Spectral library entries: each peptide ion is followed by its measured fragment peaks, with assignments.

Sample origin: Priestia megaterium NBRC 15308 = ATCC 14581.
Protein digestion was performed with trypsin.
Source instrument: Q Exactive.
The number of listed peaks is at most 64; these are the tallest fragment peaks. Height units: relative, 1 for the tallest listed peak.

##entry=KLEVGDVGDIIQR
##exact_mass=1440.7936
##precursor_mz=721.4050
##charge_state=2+
#Peak m/z,Relative,Ion
101.07,0.13,Imm-Q
101.11,0.06,a1
113.07,0.05,
120.08,0.13,
124.04,0.04,
129.10,1.00,
130.09,0.06,
141.10,0.04,
147.11,0.14,
158.09,0.04,y1-NH3
175.12,0.29,y1
183.11,0.05,
183.15,0.08,
195.11,0.11,
197.17,0.14,
200.10,0.06,
201.12,0.04,
211.11,0.04,
213.12,0.08,
224.17,0.15,b2-H2O
225.16,0.07,b2-NH3
242.19,0.14,b2
243.13,0.09,int(LE)
244.09,0.07,
260.20,0.12,
263.10,0.09,
272.12,0.05,int(VGD)
280.13,0.04,
286.15,0.10,y2-NH3
313.19,0.06,
315.13,0.18,
315.97,0.07,
331.23,0.12,
336.19,0.05,
338.18,0.11,
343.12,0.07,
353.22,0.22,b3-H2O
371.23,0.10,b3
391.16,0.28,
399.17,0.05,
416.26,0.07,y3
417.18,0.04,
428.21,0.04,
434.20,0.05,
441.28,0.09,
442.26,0.15,
444.18,0.06,
459.29,0.12,
462.20,0.31,
470.30,0.05,b4
529.34,0.78,y4
530.26,0.07,
547.29,0.06,
557.26,0.05,
642.34,0.05,b6
644.37,0.04,y5
701.39,0.27,y6
800.46,0.76,y7
915.48,0.12,y8
972.51,0.50,y9
1071.57,0.34,y10
1182.59,0.07,y11-H2O
1200.62,0.28,y11
1313.69,0.09,y12
P(correct): 0.99